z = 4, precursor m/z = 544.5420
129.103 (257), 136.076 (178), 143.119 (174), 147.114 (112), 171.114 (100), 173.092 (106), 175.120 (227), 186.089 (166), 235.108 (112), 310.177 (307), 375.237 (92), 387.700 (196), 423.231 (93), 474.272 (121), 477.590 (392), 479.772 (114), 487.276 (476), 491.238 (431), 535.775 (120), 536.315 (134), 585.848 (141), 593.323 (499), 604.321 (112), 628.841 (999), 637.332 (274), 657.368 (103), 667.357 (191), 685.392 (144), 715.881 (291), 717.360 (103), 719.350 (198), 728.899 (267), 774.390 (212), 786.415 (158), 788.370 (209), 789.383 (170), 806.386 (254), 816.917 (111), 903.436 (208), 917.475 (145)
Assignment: RGYNIDSLAVGRTDNPAISR
Confidence in the match: 0.99
Calculated monoisotopic mass: 2174.1192 Da | Protein match: Acetolactate synthase small subunit (SAMN02745219_01103, A0A1M6E5A2) | Residues the ladder does not order: R1-N4, V10-D14, P16-A17, I18-S19
Peak annotations: immonium Y (136.076); int AV-CO (143.119); int AV (171.114); y1 (175.120); y3 (375.237); b4 (491.238); y11^2+ (593.323); b5 (604.321); y12^2+ (628.841); y6 (657.368); b6 (719.350); y14^2+ (728.899); y15^2+ (786.415); b7-H2O (788.370); b7 (806.386); b15^2+ (816.917)

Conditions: The analysed material came from Desulfofundulus sp. TPOSR. Sample conditions: strain: TPOSR (DSM 110707); genome: GCF_011393055.1; material: cells; treatment: lactate (20 mM) as electron donor; time: mid-exponential phase. The proteins underwent trypsin digestion. Spectra were recorded on Orbitrap Exploris 480 using HCD fragmentation.